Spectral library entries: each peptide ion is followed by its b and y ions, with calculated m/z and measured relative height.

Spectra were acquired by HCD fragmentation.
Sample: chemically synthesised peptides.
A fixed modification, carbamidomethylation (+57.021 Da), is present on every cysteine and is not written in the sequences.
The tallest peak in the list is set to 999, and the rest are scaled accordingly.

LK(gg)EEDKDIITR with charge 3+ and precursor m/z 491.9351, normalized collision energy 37
175.119 340 y1
251.671 10 y4 2+
276.167 270 y2
356.229 50 b2
373.232 100 y6 2+
389.251 759 y3
430.745 80 y7 2+
485.272 50 b3
486.735 60 b7 2+
495.267 40 y8 2+
502.335 839 y4
559.788 160 y9 2+
614.314 20 b4
617.362 999 y5
680.857 150 y10 2+
729.341 30 b5
745.457 200 y6
860.484 180 y7
972.463 60 b7
989.526 200 y8
1118.569 180 y9

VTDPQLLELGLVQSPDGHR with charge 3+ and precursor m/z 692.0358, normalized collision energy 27
175.119 90 y1
201.123 300 b2
291.143 80 y5 2+
316.150 130 b3
334.659 80 y6 2+
369.199 150 y3
398.688 70 y7 2+
448.223 80 y8 2+
484.226 20 y4
533.275 80 y10 2+
541.262 40 b5
581.279 430 y5
589.817 100 y11 2+
654.346 200 b6
668.311 519 y6
710.881 250 y13 2+
767.430 240 b7
796.370 549 y7
831.452 90 y15 2+
879.979 999 y16 2+
895.438 320 y8
896.472 190 b8
937.492 539 y17 2+
988.016 220 y18 2+
1008.522 60 y9
1009.556 60 b9
1065.544 220 y10
1066.578 230 b10
1178.628 100 y11
1179.662 140 b11
1278.730 20 b12
1307.670 70 y12
1420.754 60 y13
1533.838 10 y14

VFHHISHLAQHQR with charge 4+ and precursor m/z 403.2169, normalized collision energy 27
175.119 80 y1
212.120 20 b5 3+
220.622 80 y3 2+
247.144 50 b2
284.651 20 y4 2+
297.163 80 y7 3+
303.178 170 y2
320.170 140 y5 2+
326.174 40 y8 3+
361.193 30 b6 2+
363.869 20 y9 3+
376.712 210 y6 2+
384.203 100 b3
409.555 360 y10 3+
429.722 60 b7 2+
440.236 260 y3
445.241 200 y7 2+
455.241 999 y11 3+
486.264 30 b8 2+
488.757 240 y8 2+
504.264 679 y12 3+
521.262 70 b4
521.783 30 b9 2+
545.299 240 y9 2+
568.295 270 y4
585.812 30 b10 2+
613.829 729 y10 2+
634.346 20 b5
639.332 470 y5
682.358 20 y11 2+
752.416 190 y6
889.475 30 y7
976.507 130 y8

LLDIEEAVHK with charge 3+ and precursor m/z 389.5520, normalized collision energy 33
147.113 180 y1
227.175 200 b2
227.642 30 y4 2+
284.172 999 y2
342.202 350 b3
356.685 20 y6 2+
383.240 190 y3
413.227 70 y7 2+
454.277 330 y4
455.286 70 b4
470.740 50 y8 2+
583.320 410 y5
584.329 90 b5
712.362 759 y6
713.372 240 b6
825.446 170 y7
940.473 170 y8

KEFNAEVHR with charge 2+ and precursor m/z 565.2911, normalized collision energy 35
175.119 999 y1
258.145 116 b2
312.178 163 y2
405.213 70 b3
411.246 163 y3
436.722 46 y7 2+
501.244 46 y8 2+
519.256 46 b4
540.289 163 y4
611.326 256 y5
725.369 349 y6
872.437 883 y7
955.463 70 b8
1001.480 627 y8

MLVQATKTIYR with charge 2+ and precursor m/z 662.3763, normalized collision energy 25
175.119 90 y1
245.132 579 b2
338.182 70 y2
344.200 160 b3
426.751 20 y7 2+
451.266 30 y3
472.259 110 b4
490.780 350 y8 2+
540.314 999 y9 2+
543.296 90 b5
552.314 190 y4
596.856 230 y10 2+
644.344 70 b6
680.409 140 y5
772.439 10 b7
781.457 370 y6
852.494 539 y7
873.486 30 b8
980.552 559 y8
1079.621 280 y9
1149.634 40 b10
1192.705 10 y10

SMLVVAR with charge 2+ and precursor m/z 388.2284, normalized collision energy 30
175.119 160 y1
219.080 330 b2
246.156 60 y2
332.164 70 b3
345.224 340 y3
444.293 569 y4
557.377 999 y5
688.417 20 y6